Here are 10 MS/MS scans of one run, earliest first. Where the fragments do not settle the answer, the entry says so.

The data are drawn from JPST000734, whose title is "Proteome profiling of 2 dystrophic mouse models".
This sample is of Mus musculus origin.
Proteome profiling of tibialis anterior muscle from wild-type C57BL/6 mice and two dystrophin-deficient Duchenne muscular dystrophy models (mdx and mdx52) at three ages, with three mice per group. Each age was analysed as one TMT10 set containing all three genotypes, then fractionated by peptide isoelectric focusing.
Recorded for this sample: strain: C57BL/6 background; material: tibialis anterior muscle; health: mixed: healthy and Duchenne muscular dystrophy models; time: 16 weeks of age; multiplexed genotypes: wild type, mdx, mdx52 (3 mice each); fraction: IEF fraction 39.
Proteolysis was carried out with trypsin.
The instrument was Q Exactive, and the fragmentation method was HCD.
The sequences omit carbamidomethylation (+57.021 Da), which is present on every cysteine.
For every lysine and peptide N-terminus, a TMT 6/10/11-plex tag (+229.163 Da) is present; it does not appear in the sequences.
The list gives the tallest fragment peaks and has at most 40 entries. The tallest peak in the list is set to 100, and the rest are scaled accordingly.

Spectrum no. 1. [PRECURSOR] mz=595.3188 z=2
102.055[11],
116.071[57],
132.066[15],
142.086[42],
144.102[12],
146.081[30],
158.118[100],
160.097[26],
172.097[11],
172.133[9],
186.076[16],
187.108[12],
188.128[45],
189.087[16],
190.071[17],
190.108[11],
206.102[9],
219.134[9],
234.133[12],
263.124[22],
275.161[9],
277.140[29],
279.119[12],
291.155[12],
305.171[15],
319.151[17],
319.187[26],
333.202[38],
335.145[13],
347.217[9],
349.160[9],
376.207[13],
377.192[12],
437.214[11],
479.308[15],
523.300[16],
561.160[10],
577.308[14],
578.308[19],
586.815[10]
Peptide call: none found

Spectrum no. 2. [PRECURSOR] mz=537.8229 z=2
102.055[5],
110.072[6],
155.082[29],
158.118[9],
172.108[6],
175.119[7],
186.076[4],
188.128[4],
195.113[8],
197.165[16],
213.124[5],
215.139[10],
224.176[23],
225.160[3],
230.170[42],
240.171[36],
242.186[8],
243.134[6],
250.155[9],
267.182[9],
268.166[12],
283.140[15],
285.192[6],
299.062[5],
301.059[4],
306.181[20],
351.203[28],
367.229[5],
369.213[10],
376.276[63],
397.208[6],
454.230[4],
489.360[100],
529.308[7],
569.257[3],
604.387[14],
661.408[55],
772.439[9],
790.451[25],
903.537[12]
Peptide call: unknown

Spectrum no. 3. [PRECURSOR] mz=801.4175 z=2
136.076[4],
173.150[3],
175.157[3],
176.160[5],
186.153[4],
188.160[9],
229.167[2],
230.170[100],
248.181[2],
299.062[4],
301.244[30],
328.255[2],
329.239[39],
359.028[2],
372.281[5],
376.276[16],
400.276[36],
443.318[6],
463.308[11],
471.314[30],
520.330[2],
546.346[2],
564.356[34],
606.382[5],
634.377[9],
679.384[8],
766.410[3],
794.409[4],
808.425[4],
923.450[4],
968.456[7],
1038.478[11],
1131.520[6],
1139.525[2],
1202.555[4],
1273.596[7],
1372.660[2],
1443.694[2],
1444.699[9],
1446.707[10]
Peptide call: VAAYCEDTSK
How sure: 0.99
Protein match: All-trans retinoic acid-induced differentiation factor (Atraid, Q6PGD0)
Peak labels:
230.170: tag ion
329.239: b1
400.276: b2
564.356: y3
471.314: b3
301.244: a1
376.276: y1
1038.478: b7
463.308: y2
634.377: b4
679.384: y4
1273.596: y9
968.456: y6
1131.520: y7
443.318: a3
372.281: a2
606.382: a4
1202.555: y8
794.409: b5
808.425: y5
136.076: Y immonium
923.450: b6
766.410: a5
1139.525: b8
546.346: y3-H2O

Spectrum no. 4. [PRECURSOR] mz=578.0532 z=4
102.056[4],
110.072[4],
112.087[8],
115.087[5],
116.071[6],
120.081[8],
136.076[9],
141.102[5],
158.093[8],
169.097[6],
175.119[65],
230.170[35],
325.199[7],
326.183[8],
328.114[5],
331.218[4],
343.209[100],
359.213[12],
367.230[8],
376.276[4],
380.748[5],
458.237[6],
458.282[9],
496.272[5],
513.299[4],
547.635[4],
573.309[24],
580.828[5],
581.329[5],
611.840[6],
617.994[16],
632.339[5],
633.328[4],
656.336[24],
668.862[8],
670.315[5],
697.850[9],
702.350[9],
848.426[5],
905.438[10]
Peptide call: EVDEYKNFRPDDPAR
How sure: 0.99
Protein match: Dynamin-1 (Dnm1, P39053)
Peak labels:
343.209: y3
175.119: y1
230.170: tag ion
656.336: b12+++
573.309: b3
617.994: b11+++
359.213: b1
136.076: Y immonium
458.282: b2
702.350: b4
158.093: y1-NH3
120.081: F immonium
112.087: R-NH3 immonium
326.183: y3-NH3
668.862: b7++
325.199: y3-H2O
169.097: internal PA
611.840: b6++
458.237: y4
670.315: y6
328.114: internal PDD
141.102: internal PA-CO
331.218: a1
102.056: E immonium

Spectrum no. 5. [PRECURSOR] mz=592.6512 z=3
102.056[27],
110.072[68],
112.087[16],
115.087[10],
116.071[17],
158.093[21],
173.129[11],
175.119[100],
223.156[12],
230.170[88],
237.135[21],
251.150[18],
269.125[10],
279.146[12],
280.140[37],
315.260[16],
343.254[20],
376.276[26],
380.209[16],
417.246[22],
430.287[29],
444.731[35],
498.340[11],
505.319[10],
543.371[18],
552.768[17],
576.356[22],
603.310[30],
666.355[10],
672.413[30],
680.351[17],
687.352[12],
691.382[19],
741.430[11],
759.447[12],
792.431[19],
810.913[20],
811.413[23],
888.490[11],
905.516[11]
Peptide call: unknown

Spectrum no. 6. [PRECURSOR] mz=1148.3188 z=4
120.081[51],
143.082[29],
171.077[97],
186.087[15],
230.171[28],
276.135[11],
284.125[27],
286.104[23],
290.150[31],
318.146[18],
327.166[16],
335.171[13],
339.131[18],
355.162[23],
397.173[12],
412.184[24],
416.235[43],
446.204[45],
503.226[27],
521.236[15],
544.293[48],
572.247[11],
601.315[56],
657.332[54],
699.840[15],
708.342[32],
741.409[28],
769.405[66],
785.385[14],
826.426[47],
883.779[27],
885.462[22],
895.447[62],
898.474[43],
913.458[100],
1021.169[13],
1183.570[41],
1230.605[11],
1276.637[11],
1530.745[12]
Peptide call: no confident match

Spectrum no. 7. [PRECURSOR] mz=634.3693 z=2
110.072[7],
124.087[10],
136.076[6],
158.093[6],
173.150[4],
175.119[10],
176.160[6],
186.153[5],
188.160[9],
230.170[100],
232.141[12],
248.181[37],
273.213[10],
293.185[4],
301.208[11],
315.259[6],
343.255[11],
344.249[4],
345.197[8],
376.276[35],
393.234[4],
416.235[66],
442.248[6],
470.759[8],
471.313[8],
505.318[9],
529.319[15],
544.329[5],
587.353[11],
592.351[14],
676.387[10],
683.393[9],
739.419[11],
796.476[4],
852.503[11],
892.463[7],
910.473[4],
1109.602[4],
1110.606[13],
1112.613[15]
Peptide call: GELSFEK
How sure: 0.35
Alternatives: GELFSEK (prob. 0.10); something else (prob. 0.55)
These differ by one swap of neighbours.
Peak labels for the first candidate:
230.170: tag ion
416.235: b2
376.276: y1
529.319: b3
852.503: y5
739.419: y4
505.318: y2
892.463: b6

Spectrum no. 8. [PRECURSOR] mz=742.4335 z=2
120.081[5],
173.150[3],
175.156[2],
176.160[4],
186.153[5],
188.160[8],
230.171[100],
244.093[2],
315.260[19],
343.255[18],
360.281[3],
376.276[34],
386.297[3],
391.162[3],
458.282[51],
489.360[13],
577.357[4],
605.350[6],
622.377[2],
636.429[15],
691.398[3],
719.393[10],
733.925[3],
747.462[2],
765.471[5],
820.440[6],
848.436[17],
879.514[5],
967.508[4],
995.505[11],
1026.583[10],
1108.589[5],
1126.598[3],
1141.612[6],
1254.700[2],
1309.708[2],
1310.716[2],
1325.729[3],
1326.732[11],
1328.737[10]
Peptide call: LDFFNEIK
How sure: 0.20
Alternatives: DLFNFEIK (prob. 0.10); DLFFNEIK (prob. 0.05); something else (prob. 0.65)
These differ by one swap of neighbours.
Peak labels for the first candidate:
230.171: tag ion
458.282: b2
376.276: y1
315.260: a1
343.255: b1
489.360: y2
995.505: b6
1026.583: y6
1141.612: y7
605.350: b3
120.081: F immonium
879.514: y5
1108.589: b7
967.508: a6
577.357: a3
391.162: internal FNE
733.925: precursor-NH3++
244.093: internal NE

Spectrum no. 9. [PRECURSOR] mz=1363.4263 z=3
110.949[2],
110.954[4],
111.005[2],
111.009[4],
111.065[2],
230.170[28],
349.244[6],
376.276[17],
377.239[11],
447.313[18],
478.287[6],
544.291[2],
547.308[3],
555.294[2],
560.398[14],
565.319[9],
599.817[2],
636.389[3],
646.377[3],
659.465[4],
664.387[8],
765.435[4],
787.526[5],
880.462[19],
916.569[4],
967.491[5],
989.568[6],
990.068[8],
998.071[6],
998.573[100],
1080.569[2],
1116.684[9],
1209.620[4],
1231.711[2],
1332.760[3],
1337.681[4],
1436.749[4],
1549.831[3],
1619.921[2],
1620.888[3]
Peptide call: unknown

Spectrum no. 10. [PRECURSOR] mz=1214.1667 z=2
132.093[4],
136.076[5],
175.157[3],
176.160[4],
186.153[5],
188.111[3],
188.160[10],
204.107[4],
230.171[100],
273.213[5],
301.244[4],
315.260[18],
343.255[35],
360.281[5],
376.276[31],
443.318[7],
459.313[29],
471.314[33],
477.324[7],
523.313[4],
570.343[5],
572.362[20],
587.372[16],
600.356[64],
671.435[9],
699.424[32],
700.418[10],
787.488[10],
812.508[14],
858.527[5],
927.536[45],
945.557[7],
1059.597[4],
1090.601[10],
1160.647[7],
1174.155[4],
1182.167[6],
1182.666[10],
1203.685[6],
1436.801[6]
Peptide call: LQEVLDYLTNSASLQM[Oxidation]K
How sure: 0.99
Protein match: NEDD8-activating enzyme E1 catalytic subunit (Uba3, Q8C878)
Peak labels:
230.171: tag ion
600.356: b3
927.536: b6
343.255: b1
471.314: b2
699.424: b4
376.276: y1
459.313: y2-CH4SO
572.362: a3
315.260: a1
587.372: y3-CH4SO
812.508: b5
1182.666: precursor-CH4SO++ M+1
787.488: y5-CH4SO
1090.601: b7
671.435: a4
443.318: a2
945.557: y7-CH4SO
1160.647: y9-CH4SO
1203.685: b8
1182.167: precursor-CH4SO++
1436.801: y11-CH4SO
858.527: y6-CH4SO
136.076: Y immonium
1059.597: y8-CH4SO
523.313: y2